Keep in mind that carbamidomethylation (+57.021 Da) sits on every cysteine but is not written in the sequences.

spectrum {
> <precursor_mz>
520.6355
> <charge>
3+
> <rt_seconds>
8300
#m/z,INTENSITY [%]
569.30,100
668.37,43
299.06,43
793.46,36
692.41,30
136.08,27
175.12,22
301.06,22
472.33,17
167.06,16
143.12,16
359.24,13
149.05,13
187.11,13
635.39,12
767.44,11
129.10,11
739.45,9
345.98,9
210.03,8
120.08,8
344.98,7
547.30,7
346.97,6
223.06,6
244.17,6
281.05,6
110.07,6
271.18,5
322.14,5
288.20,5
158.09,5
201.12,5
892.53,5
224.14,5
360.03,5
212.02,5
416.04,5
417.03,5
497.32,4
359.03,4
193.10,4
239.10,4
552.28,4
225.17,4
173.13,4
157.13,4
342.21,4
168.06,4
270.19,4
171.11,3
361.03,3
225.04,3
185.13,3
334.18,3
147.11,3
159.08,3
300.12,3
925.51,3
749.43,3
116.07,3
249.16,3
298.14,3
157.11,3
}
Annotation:
175.12 → y_1
288.20 → y_2
359.24 → y_3
472.33 → y_4
635.39 → y_5
692.41 → y_6
793.46 → y_7
892.53 → y_8
270.19 → b_2
569.30 → b_5
668.37 → b_6
767.44 → b_7
925.51 → b_9
157.11 → y_1-H2O
158.09 → y_1-NH3
271.18 → y_2-NH3
342.21 → y_3-NH3
552.28 → b_5-NH3
749.43 → b_7-H2O
739.45 → a_7
157.13 → internal LA-CO
159.08 → internal TG
173.13 → internal VT-CO
185.13 → internal LA
201.12 → internal VT
300.12 → internal PSD
322.14 → internal TGY
334.18 → internal GYL
136.08 → immonium Y
Candidate sequences:
1) RLPSDVVTGYLALR (99%)
Modifications: none | Calculated mass: 1558.8831 Da | Organism: Homo sapiens

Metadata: Organism of origin: Homo sapiens. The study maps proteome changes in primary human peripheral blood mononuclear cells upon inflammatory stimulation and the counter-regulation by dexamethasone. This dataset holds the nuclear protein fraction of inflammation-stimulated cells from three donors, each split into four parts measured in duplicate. Recorded for this sample: material: peripheral blood mononuclear cells; treatment: inflammatory stimulation; extract: nuclear proteins; method: Q Exactive LC-MS/MS. Protease for the digest: trypsin. Fragmented by HCD.